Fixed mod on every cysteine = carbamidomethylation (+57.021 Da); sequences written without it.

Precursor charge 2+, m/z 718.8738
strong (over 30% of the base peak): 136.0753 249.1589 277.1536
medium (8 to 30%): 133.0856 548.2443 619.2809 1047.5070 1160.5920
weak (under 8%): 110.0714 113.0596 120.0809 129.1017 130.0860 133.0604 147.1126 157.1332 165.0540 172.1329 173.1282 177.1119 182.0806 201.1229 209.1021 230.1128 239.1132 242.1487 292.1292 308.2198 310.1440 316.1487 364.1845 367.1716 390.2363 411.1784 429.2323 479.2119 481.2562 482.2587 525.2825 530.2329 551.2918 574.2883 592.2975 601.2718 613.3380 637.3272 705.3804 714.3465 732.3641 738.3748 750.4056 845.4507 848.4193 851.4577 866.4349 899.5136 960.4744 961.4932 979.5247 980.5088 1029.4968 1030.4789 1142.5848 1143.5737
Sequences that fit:
#1 IYISDLLAHTQY | 99%
PTMs: none; Elemental formula: C67H101N15O20; Calculated monoisotopic mass: 1435.7347 Da; Precursor mass error: -1.2 ppm; Explained intensity: 78%; Bond coverage: 8 of 11; Species: Homo sapiens
Assignments: 182.0806 is y1; 548.2443 is y4; 619.2809 is y5; 732.3641 is y6; 845.4507 is y7; 960.4744 is y8; 1047.5070 is y9; 1160.5920 is y10; 277.1536 is b2; 390.2363 is b3; 592.2975 is b5; 705.3804 is b6; 292.1292 is y2-H2O; 530.2329 is y4-H2O; 601.2718 is y5-H2O; 1029.4968 is y9-H2O; 1030.4789 is y9-NH3; 1142.5848 is y10-H2O; 1143.5737 is y10-NH3; 574.2883 is b5-H2O; 249.1589 is a2; 173.1282 is int(IS-CO); 201.1229 is int(IS); 209.1021 is int(AH); 230.1128 is int(TQ); 239.1132 is int(HT); 316.1487 is int(ISD); 364.1845 is int(YIS); 367.1716 is int(HTQ); 429.2323 is int(ISDL); 479.2119 is int(YISD); 110.0714 is imm. H; 136.0753 is imm. Y

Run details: This sample is of Homo sapiens origin. Sample conditions: extract: multidrug inhibitor bead kinase enrichment; method: 2 m monolithic silica-C18 column, Q Exactive. Precursors were fragmented using HCD.